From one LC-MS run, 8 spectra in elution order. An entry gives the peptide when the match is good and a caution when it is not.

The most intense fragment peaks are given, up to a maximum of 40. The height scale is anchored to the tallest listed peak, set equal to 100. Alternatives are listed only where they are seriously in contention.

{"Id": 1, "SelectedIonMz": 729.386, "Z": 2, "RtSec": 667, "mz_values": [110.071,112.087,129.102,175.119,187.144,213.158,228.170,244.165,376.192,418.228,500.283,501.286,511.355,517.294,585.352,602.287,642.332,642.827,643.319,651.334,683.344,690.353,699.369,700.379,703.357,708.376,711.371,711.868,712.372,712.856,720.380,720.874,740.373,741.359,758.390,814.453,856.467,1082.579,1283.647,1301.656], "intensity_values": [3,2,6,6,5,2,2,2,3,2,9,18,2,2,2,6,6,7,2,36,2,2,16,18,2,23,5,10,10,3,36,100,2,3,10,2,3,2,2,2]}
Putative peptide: IMALRDRPESNR
Probability: 90%
Close rivals: none close
Elemental formula: C59H104N22O19S | Neutral mass: 1456.757 Da
Matched peaks:
- immonium R-17, 112.087
- y1, 175.119
- y3, 376.192
- b5, 585.352
- y5, 602.287
- b11^2+, 642.332
- b6-17, 683.344
- b6, 700.379
- precursor-18^2+, 720.380
- precursor-17^2+, 720.874
- y6-18, 740.373
- y6-17, 741.359
- y6, 758.390
- b9, 1082.579
- b11, 1283.647

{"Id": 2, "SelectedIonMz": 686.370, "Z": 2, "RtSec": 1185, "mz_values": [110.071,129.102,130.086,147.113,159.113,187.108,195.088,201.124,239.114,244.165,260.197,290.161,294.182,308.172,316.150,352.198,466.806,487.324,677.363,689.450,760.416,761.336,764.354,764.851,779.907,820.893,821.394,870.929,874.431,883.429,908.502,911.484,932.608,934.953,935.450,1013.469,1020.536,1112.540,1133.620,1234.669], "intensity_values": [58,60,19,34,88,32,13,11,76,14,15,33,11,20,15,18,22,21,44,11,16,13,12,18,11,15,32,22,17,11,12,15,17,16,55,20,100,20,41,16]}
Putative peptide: HTLPYGTDGAVIK
Probability: 99%
Close rivals: none close
Elemental formula: C62H98N16O19 | Neutral mass: 1370.725 Da
Matched peaks:
- immonium H, 110.071
- y1-18, 129.102
- y1-17, 130.086
- y1, 147.113
- b2, 239.114
- y2, 260.197
- b3, 352.198
- y5, 487.324
- precursor-18^2+, 677.363
- y8, 760.416
- b10, 1013.469
- y10, 1020.536
- b11, 1112.540
- y11, 1133.620
- y12, 1234.669

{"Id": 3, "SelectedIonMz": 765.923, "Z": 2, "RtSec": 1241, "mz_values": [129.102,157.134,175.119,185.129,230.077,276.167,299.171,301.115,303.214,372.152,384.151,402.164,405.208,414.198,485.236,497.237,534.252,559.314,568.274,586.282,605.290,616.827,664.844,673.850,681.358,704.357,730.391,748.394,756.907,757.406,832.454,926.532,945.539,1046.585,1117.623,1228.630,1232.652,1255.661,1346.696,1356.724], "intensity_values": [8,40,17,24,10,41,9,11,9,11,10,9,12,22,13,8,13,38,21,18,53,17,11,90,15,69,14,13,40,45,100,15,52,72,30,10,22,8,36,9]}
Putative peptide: ARLFGTEIPNEKR
Probability: 60%
Close rivals: none close
Neutral mass: 1529.831 Da
Matched peaks:
- y1, 175.119
- y2, 303.214
- precursor-17^2+, 757.406
- b11, 1228.630
- b12, 1356.724

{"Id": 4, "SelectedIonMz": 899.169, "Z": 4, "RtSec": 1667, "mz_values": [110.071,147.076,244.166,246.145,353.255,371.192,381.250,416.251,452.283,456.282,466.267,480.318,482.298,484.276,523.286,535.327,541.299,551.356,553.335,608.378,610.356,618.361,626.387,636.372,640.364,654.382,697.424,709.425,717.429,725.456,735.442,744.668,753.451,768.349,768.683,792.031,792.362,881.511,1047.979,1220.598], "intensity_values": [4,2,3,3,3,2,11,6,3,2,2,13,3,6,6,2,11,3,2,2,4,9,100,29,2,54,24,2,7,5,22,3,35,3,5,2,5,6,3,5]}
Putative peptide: ACIYTGRHSHMNGYLFNEHAAPFDGSQPTFPK
Probability: 60%
Close rivals: none close
Neutral mass: 3592.647 Da
Matched peaks:
- immonium H, 110.071
- y2, 244.166
- b19^3+, 744.668
- b20^3+, 768.349
- b20^3+ isotope, 768.683
- b21^3+, 792.031
- b21^3+ isotope, 792.362
- b18^2+, 1047.979
- y11, 1220.598

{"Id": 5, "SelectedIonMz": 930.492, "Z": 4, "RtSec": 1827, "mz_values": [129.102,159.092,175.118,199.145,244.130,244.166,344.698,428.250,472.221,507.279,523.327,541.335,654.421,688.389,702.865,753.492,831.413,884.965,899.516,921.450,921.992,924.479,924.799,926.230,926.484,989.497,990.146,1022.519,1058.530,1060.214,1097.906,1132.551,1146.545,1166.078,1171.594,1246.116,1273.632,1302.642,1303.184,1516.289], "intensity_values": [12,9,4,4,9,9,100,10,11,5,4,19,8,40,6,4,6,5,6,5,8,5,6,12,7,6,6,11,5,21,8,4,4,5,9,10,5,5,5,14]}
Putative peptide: LADKIIVELNAAHSKSAMGLHDVYEPLDPPYRR
Probability: 90%
Close rivals: none close
Elemental formula: C166H264N46O49S | Neutral mass: 3717.939 Da
Matched peaks:
- y1, 175.118
- internal DK, 244.130
- y5^2+, 344.698
- b4, 428.250
- y8^2+, 507.279
- b5-18, 523.327
- b5, 541.335
- b6, 654.421
- y5, 688.389
- y11^2+, 702.865
- b7, 753.492
- precursor-17^4+, 926.230
- precursor-17^4+ isotope, 926.484
- y26^3+, 989.497
- y27^3+, 1022.519
- y18^2+, 1058.530
- y28^3+, 1060.214
- y29^3+, 1097.906
- y20^2+, 1166.078
- b28^2+, 1516.289

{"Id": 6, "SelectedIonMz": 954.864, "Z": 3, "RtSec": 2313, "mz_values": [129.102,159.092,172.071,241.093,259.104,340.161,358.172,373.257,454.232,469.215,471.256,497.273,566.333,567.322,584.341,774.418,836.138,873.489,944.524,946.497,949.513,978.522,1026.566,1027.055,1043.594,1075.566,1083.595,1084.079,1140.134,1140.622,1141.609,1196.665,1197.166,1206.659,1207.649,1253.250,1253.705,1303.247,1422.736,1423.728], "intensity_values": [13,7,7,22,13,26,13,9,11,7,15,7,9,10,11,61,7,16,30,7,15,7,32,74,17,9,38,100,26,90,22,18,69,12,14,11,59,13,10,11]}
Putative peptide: NGSVLLINPSASASRDHALKVIMDVVR
Probability: 90%
Close rivals: none close
Elemental formula: C123H212N38O38S | Neutral mass: 2861.570 Da
Matched peaks:
- b2, 172.071
- b3-18, 241.093
- b3, 259.104
- b4-18, 340.161
- b4, 358.172
- y3, 373.257
- b5-17, 454.232
- b5, 471.256
- b6-18, 566.333
- b6-17, 567.322
- b6, 584.341
- b10-17, 978.522
- y19^2+, 1026.566
- y20^2+, 1083.595
- y21^2+, 1140.134
- y22^2+, 1196.665
- b13-18, 1206.659
- b13-17, 1207.649

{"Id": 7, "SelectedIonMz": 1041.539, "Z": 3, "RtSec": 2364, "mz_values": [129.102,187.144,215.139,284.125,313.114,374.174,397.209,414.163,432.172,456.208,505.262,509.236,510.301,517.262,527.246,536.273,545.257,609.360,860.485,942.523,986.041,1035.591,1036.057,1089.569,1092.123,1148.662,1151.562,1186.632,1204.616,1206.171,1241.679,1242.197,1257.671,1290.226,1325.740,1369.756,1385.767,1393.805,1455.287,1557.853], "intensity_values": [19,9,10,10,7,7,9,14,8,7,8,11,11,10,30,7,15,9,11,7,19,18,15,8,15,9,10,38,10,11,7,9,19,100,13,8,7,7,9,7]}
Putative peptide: MLELTKSNEDYLEAIGLLSEKNGTAQVR
Probability: 60%
Close rivals: none close
Neutral mass: 3121.595 Da
Matched peaks:
- b3, 374.174
- y10-18^2+, 536.273
- y10, 1089.569
Probable second peptide in the scan: LTDGSAPADLLVSGGVITAKAPAGTLLESAAEK/3 at m/z 1041.90, with b2 215.139, y5 505.262, b6 545.257, y12 1186.632, y13 1257.671, y14 1385.767, y16 1557.853

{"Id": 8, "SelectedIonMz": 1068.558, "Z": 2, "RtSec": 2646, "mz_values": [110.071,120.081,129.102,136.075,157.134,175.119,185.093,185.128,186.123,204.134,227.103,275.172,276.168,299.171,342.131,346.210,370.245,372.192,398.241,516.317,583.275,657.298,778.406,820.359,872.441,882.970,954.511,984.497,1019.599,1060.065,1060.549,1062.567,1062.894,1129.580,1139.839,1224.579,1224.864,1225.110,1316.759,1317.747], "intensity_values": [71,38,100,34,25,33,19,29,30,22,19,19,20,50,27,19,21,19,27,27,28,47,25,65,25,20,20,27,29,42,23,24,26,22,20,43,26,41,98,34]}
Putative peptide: [Gln->pyro-Glu]-QFIGNNYPTVLKFDGLAAGK
Probability: 90%
Close rivals: none close
Elemental formula: C100H150N24O28 | Neutral mass: 2135.101 Da
Matched peaks:
- immonium F, 120.081
- y1-18, 129.102
- immonium Y, 136.075
- y2-18, 186.123
- y2, 204.134
- y3, 275.172
- y4, 346.210
- b3, 372.192
- y6, 516.317
- b6, 657.298
- y8, 778.406
- b7, 820.359
- y17^2+, 882.970
- y10, 1019.599
- y13, 1316.759

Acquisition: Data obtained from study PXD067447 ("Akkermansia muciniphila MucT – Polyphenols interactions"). This one is from Akkermansia muciniphila ATCC BAA-835. Conditions of this sample: strain: MucT (ATCC BAA-835); material: cells; medium: basal medium; treatment: vehicle control; time: 21 h. The digestion used trypsin. Spectra were recorded on Orbitrap Exploris 480 using HCD fragmentation.